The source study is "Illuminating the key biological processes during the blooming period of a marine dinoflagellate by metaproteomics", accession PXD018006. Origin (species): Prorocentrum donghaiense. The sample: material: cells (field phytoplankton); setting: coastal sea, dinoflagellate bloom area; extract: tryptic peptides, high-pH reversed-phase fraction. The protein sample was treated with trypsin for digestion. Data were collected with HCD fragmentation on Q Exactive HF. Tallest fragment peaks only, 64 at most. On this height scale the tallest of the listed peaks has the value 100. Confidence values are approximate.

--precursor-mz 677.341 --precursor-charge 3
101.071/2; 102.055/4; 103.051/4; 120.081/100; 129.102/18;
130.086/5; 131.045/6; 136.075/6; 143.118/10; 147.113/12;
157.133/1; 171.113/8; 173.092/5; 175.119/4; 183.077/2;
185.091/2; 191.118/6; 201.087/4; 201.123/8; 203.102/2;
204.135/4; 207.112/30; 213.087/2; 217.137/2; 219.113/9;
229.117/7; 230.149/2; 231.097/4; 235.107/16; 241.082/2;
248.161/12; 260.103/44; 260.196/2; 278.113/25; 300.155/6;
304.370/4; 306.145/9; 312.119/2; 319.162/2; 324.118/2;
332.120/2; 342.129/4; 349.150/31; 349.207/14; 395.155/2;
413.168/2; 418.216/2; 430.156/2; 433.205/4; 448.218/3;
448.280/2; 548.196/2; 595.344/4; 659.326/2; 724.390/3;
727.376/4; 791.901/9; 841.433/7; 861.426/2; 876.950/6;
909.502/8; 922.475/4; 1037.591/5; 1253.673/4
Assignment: (+43.01)-SFAVEAETDKGKEFVTTK
Match probability: 0.90
Mods: carbamylation on the N-terminus
Chemical formula: C89H140N22O32
Monoisotopic mass: 2029.0004 Da
Matched intensity: 78%
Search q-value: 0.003
Measured neutral mass: 2029.001 Da
Assignments:
ion	m/z
y1 +K	147.11
y2 +T	248.16
y3 +T	349.21
y4 +V	448.28
y5 +F	595.34
y6 +E	724.39
y8 +GK	909.50
y9 +K	1037.59
y11 +TD	1253.67
y13++ +AE	727.38
y14++ +E	791.90
y15++ +V	841.43
y16++ +A	876.95
b1 +(+43.01)-S	131.05
b2 +F	278.11
b3 +A	349.15
b4 +V	448.22
y1-H2O	129.10
y1-NH3	130.09
y2-H2O	230.15
b2-H2O	260.10
a1	103.05
int. AV-CO	143.12
int. AV	171.11
int. EA-CO	173.09
int. EA-H2O	183.08
int. TT-H2O	185.09
int. FA-CO	191.12
int. EA	201.09
int. VT	201.12
int. TT	203.10
int. ET-H2O	213.09
int. FA	219.11
int. VE	229.12
int. ET	231.10
int. AVE	300.16
immonium E	102.06
immonium F	120.08